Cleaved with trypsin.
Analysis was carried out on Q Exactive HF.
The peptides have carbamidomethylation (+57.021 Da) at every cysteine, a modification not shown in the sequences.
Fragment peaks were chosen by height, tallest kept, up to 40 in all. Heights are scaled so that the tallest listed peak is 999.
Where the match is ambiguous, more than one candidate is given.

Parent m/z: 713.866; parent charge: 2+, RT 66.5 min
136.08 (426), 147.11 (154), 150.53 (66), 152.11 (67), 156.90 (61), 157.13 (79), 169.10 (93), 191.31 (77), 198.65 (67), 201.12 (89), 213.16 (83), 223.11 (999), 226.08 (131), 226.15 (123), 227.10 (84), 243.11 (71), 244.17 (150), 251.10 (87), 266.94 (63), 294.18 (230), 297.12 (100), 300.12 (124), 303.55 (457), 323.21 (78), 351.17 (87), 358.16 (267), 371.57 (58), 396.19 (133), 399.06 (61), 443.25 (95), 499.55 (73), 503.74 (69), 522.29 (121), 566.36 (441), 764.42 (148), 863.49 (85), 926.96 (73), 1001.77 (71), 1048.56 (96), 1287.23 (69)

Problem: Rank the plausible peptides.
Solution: SYQNAVLEDIFK (0.99)

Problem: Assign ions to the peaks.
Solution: 147.11 = y1; 294.18 = y2; 522.29 = y4; 764.42 = y6; 863.49 = y7; 1048.56 = y9; 251.10 = b2; 223.11 = a2; 351.17 = a3; 213.16 = int. VL; 243.11 = int. QN; 358.16 = int. LED; 136.08 = immonium Y

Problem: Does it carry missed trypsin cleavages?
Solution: None present.

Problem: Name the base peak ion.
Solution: m/z 223.11 is a2: the first 2 residues (SY), charge 1+, minus CO.